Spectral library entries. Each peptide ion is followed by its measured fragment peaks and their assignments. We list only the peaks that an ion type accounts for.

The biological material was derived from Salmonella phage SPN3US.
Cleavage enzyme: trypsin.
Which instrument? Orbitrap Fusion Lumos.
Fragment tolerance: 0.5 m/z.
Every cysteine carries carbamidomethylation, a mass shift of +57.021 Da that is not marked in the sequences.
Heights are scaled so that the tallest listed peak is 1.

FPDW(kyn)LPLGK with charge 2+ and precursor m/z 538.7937
• 129.2 → 0.13 (y1-H2O)
• 147.1 → 0.17 (y1)
• 204.2 → 0.26 (y2)
• 217.2 → 0.18 (a2)
• 227.2 → 0.32 (b2-H2O)
• 245.1 → 0.08 (b2)
• 317.2 → 0.05 (y3)
• 360.2 → 0.05 (b3)
• 414.3 → 0.87 (y4)
• 415.3 → 0.05 (y4 isotope)
• 465.3 → 1.00 (y8++)
• 527.4 → 0.19 (y5)
• 550.3 → 0.05 (b4)
• 663.4 → 0.06 (b5)
• 700.4 → 0.05 (y6-NH3)
• 717.4 → 0.15 (y6)
• 832.5 → 0.43 (y7)
• 929.5 → 0.24 (y8)
Conf.: 90%